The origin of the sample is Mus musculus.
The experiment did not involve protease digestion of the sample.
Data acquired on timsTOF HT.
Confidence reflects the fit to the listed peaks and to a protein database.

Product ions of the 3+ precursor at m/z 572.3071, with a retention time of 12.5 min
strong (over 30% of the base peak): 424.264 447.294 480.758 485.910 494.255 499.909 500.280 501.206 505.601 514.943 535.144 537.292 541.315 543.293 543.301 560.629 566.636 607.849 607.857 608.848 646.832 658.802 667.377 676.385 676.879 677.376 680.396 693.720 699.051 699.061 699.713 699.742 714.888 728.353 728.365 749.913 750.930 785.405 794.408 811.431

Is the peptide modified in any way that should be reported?
Modifications to report: none.

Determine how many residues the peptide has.
13 residues.

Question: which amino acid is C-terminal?
K = lysine.

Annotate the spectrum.
500.280 y_11+++; 501.206 b_4; 543.293 y_12+++; 566.636 precursor-NH3+++; 607.849 y_9++; 646.832 b_10++; 667.377 y_10-H2O++; 676.385 y_10++; 680.396 y_5; 728.353 b_11++; 749.913 y_11++; 794.408 y_6-NH3; 811.431 y_6

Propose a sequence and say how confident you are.
SEFHKKFMEKYIK
How sure: secure, 99%